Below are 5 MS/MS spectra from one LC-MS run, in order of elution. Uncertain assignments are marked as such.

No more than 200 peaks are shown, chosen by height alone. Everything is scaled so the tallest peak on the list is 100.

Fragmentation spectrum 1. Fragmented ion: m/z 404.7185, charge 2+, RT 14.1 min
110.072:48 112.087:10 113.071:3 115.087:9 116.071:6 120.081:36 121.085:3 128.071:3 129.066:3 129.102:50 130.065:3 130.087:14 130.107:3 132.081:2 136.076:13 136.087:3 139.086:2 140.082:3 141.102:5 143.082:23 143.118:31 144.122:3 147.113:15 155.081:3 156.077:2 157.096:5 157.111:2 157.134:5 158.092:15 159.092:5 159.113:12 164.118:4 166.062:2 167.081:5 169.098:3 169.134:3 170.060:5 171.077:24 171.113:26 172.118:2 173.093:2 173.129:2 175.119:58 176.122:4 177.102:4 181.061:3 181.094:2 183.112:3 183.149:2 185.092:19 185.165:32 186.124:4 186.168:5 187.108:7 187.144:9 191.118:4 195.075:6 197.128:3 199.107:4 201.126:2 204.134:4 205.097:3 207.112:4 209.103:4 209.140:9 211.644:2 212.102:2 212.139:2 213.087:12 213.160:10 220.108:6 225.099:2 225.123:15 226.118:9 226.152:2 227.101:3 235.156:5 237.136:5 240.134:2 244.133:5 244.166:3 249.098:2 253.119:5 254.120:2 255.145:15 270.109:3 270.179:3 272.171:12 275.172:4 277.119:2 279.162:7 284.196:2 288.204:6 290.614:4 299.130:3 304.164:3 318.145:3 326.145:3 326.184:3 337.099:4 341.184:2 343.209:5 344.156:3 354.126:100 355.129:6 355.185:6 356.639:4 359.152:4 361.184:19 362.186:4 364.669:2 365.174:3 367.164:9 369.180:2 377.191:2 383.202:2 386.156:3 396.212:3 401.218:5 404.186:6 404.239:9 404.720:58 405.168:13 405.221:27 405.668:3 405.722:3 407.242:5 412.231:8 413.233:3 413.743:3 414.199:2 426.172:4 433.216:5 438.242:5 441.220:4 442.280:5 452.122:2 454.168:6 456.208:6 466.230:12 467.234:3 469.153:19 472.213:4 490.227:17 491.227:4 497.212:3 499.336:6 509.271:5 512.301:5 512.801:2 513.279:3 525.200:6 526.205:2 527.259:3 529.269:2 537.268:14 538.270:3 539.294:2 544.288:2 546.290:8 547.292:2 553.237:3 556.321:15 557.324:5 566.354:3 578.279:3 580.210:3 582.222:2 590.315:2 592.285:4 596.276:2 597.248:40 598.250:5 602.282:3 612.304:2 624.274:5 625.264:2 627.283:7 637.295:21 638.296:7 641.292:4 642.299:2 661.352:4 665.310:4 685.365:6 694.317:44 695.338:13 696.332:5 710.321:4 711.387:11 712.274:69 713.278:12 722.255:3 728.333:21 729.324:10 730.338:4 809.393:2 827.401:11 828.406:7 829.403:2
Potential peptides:
1) (+26)-PENVAPR: 0.40
Assigned peaks:
112.087	immonium R-NH3
158.092	y1-NH3
175.119	y1
176.122	y1 13C
225.123	a2
253.119	b2
255.145	y2-NH3
272.171	y2
326.184	y3-NH3
343.209	y3
367.164	b3
396.212	precursor-NH3++
404.720	precursor++
405.221	precursor++ 13C
405.722	precursor++ 13C2
442.280	y4
466.230	b4
467.234	b4 13C
509.271	a5
537.268	b5
538.270	b5 13C
539.294	y5-NH3
556.321	y5
557.324	y5 13C
685.365	y6

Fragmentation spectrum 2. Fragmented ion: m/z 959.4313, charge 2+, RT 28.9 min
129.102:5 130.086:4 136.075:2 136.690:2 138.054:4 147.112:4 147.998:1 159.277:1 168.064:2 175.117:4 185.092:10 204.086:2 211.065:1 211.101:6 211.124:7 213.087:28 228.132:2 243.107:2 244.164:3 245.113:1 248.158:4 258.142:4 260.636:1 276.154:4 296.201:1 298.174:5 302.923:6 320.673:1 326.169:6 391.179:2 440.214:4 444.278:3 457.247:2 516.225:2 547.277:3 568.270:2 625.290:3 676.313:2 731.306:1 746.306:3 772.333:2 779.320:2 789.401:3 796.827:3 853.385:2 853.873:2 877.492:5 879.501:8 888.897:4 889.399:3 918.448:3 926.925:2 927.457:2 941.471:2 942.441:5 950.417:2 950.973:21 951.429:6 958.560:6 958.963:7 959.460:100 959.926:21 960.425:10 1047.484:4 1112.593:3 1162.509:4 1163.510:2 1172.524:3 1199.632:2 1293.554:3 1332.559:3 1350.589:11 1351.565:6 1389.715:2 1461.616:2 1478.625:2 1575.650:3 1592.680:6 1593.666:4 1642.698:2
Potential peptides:
1) (+26)-DAINQGMDEELERDEK: 0.90
Modifications: an acetaldehyde adduct on the N-terminus; Bond coverage: 15 of 15
Assigned peaks:
129.102	y1-H2O
130.086	y1-NH3
147.112	y1
185.092	a2
213.087	b2
228.132	internal-IN
243.107	internal-NQ
258.142	y2-H2O
276.154	y2
298.174	a3
326.169	b3
391.179	y3
440.214	b4
547.277	y4
568.270	b5
625.290	b6
676.313	y5
731.306	y12-NH3++
789.401	y6
796.827	y13++
853.385	y14++
888.897	y15++
889.399	y15++ 13C
918.448	y7
950.417	precursor-H2O++
1047.484	y8
1162.509	y9
1163.510	y9 13C
1293.554	y10
1332.559	y11-H2O
1350.589	y11
1461.616	y12-NH3
1478.625	y12
1575.650	y13-NH3
1592.680	y13
1642.698	b14

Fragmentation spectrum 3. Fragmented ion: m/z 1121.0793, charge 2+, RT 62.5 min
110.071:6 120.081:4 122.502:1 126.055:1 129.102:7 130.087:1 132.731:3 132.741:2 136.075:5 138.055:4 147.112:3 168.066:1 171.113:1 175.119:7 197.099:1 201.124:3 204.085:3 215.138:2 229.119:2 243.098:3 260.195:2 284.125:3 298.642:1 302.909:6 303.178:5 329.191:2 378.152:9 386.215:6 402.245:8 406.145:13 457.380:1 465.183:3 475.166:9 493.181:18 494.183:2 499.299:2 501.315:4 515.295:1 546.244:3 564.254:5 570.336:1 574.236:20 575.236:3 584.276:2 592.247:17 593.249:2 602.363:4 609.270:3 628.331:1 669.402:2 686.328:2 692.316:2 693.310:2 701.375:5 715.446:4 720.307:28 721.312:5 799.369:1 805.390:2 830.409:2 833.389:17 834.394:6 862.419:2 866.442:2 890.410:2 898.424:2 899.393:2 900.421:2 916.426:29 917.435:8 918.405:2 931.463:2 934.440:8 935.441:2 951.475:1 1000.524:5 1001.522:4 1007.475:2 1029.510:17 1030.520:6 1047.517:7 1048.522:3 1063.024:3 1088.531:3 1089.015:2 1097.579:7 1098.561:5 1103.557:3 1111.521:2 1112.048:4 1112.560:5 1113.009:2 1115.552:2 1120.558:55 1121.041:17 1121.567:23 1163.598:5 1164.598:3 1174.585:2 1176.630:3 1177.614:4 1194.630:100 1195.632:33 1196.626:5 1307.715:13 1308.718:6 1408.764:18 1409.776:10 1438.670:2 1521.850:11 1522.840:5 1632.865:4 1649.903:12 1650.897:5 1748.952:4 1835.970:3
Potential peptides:
1) N(-nh3)NGHSVQLTLPPGLEMALGPGR: 0.35
2) NN(-nh3)GHSVQLTLPPGLEMALGPGR: 0.35
Positional isomers that this scan does not fully resolve.
Assigned peaks for the first candidate:
110.071	immonium H
171.113	internal-GL
175.119	y1
215.138	internal-LT
329.191	y3
378.152	a4
386.215	y4
406.145	b4
465.183	a5
475.166	b5-H2O
493.181	b5
494.183	b5 13C
499.299	y5
564.254	a6
570.336	y6
574.236	b6-H2O
575.236	b6-H2O 13C
592.247	b6
593.249	b6 13C
701.375	y7
720.307	b7
721.312	b7 13C
805.390	a8
833.389	b8
834.394	b8 13C
916.426	b9-H2O
917.435	b9-H2O 13C
934.440	b9
935.441	b9 13C
1000.524	y10
1001.522	y10 13C
1029.510	b10-H2O
1030.520	b10-H2O 13C
1047.517	b10
1048.522	b10 13C
1097.579	y11
1176.630	y12-H2O
1177.614	y12-NH3
1194.630	y12
1195.632	y12 13C
1196.626	y12 13C2
1307.715	y13
1308.718	y13 13C
1408.764	y14
1409.776	y14 13C
1521.850	y15
1632.865	y16-NH3
1649.903	y16
1650.897	y16 13C

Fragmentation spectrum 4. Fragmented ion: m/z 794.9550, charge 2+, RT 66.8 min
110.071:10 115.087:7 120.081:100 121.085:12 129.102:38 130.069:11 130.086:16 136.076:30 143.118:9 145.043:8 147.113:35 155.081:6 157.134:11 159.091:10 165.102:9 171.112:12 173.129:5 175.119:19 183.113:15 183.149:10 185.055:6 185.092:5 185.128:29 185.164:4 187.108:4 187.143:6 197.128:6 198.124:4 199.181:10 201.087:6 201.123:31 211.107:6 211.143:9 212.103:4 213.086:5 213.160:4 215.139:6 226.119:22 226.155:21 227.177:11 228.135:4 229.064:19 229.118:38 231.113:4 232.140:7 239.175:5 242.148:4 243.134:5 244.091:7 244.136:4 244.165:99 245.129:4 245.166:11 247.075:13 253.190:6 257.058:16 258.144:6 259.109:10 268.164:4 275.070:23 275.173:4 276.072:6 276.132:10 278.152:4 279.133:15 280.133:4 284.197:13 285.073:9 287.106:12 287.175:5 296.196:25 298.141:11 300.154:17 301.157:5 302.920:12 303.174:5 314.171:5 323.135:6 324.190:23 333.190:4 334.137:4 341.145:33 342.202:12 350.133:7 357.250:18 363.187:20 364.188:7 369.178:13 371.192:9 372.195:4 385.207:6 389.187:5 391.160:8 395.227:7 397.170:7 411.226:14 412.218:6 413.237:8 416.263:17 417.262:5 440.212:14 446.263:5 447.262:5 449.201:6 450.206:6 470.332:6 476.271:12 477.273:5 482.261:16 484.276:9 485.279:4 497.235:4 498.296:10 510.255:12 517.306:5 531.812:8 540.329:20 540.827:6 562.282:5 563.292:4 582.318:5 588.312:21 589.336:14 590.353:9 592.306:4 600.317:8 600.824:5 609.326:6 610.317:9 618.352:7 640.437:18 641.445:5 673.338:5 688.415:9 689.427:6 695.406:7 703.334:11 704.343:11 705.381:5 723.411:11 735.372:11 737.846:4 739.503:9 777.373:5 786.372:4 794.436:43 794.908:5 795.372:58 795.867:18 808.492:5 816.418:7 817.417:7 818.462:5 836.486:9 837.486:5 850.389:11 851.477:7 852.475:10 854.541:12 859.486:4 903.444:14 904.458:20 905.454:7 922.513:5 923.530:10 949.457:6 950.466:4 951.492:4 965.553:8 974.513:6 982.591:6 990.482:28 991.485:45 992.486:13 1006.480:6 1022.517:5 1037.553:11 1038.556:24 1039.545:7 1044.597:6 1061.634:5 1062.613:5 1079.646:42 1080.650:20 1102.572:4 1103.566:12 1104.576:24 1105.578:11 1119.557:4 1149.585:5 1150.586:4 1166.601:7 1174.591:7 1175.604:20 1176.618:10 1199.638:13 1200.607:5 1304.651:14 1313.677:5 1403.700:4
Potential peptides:
1) DLLAD(-h2o)PQDVGLLLPK: 0.90
Modifications: dehydration on D5; Bond coverage: 13 of 14
Assigned peaks:
129.102	y1-H2O
130.086	y1-NH3
147.113	y1
201.123	a2
211.107	b2-H2O
226.155	y2-H2O
229.118	b2
244.165	y2
245.166	y2 13C
284.197	internal-GLL
323.135	internal-D(-h2o)PQ
324.190	b3-H2O
341.145	internal-PQD
342.202	b3
357.250	y3
385.207	internal-DVGL
395.227	b4-H2O
413.237	b4
440.212	internal-PQDV
470.332	y4
482.261	a5
497.235	internal-PQDVG
510.255	b5
531.812	y10-NH3++
540.329	y10++
540.827	y10++ 13C
610.317	internal-PQDVGL
640.437	y6
641.445	y6 13C
735.372	b7
739.503	y7
850.389	b8
854.541	y8
949.457	b9
950.466	b9 13C
965.553	y9-NH3
982.591	y9
1006.480	b10
1061.634	y10-H2O
1062.613	y10-NH3
1079.646	y10
1080.650	y10 13C
1119.557	b11

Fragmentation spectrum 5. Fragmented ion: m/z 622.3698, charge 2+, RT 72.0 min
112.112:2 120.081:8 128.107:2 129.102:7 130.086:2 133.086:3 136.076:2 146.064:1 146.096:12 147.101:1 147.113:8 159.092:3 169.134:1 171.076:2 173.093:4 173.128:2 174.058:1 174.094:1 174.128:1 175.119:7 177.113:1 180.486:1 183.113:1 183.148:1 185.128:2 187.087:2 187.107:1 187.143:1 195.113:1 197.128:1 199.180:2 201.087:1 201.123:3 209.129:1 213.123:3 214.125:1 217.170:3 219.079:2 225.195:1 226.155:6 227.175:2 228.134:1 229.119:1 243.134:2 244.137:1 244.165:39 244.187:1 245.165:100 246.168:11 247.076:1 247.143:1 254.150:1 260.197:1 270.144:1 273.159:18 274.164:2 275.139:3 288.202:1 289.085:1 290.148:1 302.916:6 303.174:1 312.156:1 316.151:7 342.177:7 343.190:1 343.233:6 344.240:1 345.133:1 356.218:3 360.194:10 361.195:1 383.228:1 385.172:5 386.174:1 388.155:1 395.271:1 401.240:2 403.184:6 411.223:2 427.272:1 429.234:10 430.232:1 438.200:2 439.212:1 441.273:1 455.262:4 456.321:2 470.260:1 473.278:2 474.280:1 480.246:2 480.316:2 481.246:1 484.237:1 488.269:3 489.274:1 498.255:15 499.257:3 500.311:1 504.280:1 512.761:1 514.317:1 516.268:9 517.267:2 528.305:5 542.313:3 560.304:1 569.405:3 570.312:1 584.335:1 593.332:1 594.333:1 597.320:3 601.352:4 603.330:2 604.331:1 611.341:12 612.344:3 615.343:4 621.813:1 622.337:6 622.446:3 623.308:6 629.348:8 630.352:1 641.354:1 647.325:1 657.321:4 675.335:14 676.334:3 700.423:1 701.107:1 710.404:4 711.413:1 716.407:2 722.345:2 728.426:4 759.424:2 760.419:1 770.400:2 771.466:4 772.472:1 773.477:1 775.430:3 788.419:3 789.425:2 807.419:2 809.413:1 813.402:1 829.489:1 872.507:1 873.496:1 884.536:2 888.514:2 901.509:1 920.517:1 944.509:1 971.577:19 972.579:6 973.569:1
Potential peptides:
1) (+26)-FVSISDLLVPK: 0.85
Modifications: an acetaldehyde adduct on the N-terminus; Bond coverage: 10 of 10
Assigned peaks:
120.081	immonium F
129.102	y1-H2O
130.086	y1-NH3
146.096	a1
147.101	a1 13C
147.113	y1
169.134	internal-VP-CO
173.128	internal-SI-CO
174.094	b1
183.113	internal-SI-H2O
187.107	internal-VS
197.128	internal-VP
199.180	internal-LL-CO
201.123	internal-SI
226.155	y2-H2O
227.175	internal-LL
229.119	internal-DL
244.165	y2
245.165	a2
246.168	a2 13C
273.159	b2
274.164	b2 13C
316.151	internal-ISD
342.177	b3-H2O
343.233	y3
344.240	y3 13C
360.194	b3
361.195	b3 13C
403.184	internal-SISD
429.234	internal-ISDL
441.273	internal-DLLV
455.262	b4-H2O
456.321	y4
473.278	b4
474.280	b4 13C
560.304	b5
569.405	y5
657.321	b6-H2O
675.335	b6
676.334	b6 13C
760.419	a7
770.400	b7-H2O
771.466	y7
772.472	y7 13C
788.419	b7
789.425	b7 13C
884.536	y8
901.509	b8
971.577	y9
972.579	y9 13C

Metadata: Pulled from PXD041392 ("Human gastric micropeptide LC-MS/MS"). Organism of origin: Homo sapiens. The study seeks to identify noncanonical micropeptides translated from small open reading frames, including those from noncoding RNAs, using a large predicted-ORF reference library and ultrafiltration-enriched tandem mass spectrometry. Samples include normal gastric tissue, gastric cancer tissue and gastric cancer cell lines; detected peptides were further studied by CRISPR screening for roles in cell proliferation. Sample details: extract: 3-10 kDa ultrafiltration fraction. Proteins were proteolysed with trypsin. Instrument: Orbitrap Fusion Lumos; fragmentation: HCD.